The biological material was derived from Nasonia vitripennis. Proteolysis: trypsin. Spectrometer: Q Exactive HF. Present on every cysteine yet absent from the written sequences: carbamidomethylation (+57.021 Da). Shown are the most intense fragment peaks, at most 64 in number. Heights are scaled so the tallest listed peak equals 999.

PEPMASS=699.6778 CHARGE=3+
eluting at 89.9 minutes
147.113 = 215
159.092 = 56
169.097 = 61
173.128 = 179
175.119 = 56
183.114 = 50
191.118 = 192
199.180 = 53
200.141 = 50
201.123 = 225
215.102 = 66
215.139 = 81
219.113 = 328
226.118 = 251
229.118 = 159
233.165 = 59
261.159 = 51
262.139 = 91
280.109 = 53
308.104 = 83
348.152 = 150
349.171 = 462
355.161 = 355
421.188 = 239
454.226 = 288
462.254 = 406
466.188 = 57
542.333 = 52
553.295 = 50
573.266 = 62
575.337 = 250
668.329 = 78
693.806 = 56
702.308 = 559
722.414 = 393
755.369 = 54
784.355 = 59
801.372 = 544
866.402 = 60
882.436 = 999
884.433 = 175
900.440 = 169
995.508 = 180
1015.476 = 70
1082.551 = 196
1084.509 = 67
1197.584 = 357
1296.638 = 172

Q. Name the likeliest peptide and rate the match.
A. FAEPQEVVDSICFLLSDK
ID confidence: firm
Lower-ranked matches: nothing close

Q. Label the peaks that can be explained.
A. y1 (147.113), internal SI-28 (173.128), internal SI-18 (183.114), a2 (191.118), internal SI (201.123), internal VD (215.102), b2 (219.113), internal PQ (226.118), internal EV (229.118), internal FL-28 (233.165), internal FL (261.159), y2 (262.139), internal CF-28 (280.109), internal CF (308.104), b3 (348.152), y3 (349.171), internal EPQ (355.161), internal ICF (421.188), internal PQEV (454.226), y4 (462.254), internal PQEVV (553.295), b5 (573.266), y5 (575.337), b6 (702.308), y6 (722.414), b7-17 (784.355), b7 (801.372), y7 (882.436), b8 (900.440), y8 (995.508), b9 (1015.476), y9 (1082.551), b10-18 (1084.509), y10 (1197.584), y11 (1296.638)

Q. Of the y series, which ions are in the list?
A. y1, y2, y3, y4, y5, y6, y7, y8, y9, y10 and y11.